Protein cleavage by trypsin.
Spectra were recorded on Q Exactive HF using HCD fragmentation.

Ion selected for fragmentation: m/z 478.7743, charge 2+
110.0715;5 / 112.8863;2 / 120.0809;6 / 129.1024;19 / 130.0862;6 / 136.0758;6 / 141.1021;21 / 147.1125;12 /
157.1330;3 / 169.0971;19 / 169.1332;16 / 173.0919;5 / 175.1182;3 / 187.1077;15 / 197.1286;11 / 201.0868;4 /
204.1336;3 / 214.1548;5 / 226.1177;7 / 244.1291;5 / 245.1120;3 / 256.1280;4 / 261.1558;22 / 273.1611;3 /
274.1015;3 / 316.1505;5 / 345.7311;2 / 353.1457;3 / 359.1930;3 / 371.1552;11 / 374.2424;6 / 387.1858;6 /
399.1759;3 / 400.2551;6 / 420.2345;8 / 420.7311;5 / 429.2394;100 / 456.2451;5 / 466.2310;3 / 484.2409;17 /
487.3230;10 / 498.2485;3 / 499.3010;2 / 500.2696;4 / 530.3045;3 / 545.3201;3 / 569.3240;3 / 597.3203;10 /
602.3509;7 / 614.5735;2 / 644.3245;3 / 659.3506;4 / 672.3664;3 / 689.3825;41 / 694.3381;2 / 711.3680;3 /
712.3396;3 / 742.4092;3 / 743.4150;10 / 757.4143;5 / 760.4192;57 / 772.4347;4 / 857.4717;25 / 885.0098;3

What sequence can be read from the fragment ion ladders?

With m/z 478.7743 and charge 2+, the precursor has a neutral mass of 955.534 Da.

y series, read from the C-terminus, beginning at water plus a proton (19.018):
y1 147.1125: +128.0947 = K
y2 261.1558: +114.0433 = N
y3 374.2424: +113.0866 = L/I
y4 487.3230: +113.0806 = L/I
y5 602.3509: +115.0279 = D
y6 689.3825: +87.0316 = S
y7 760.4192: +71.0367 = A
y8 857.4717: +97.0525 = P
Mass difference, last y ion to MH+: 99.07 = V

Spectrum assigned to VPASDLINK (calc. 955.534 Da). The mass differences alone cannot distinguish L from I.

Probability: 99%
Interpreted peaks:
* 147.1125 = y1
* 261.1558 = y2
* 374.2424 = y3
* 487.3230 = y4
* 602.3509 = y5
* 689.3825 = y6
* 760.4192 = y7
* 857.4717 = y8
* 429.2394 = y8^2
* 197.1286 = b2
* 129.1024 = y1-H2O
* 130.0862 = y1-NH3
* 244.1291 = y2-NH3
* 742.4092 = y7-H2O
* 420.2345 = y8-H2O^2
* 420.7311 = y8-NH3^2
* 169.1332 = a2
* 141.1021 = internal PA-CO
* 169.0971 = internal PA
* 256.1280 = internal PAS
* 274.1015 = internal ASD
* 316.1505 = internal SDL
* 371.1552 = internal PASD
* 387.1858 = internal ASDL
* 456.2451 = internal DLIN
* 484.2409 = internal PASDL
* 597.3203 = internal PASDLI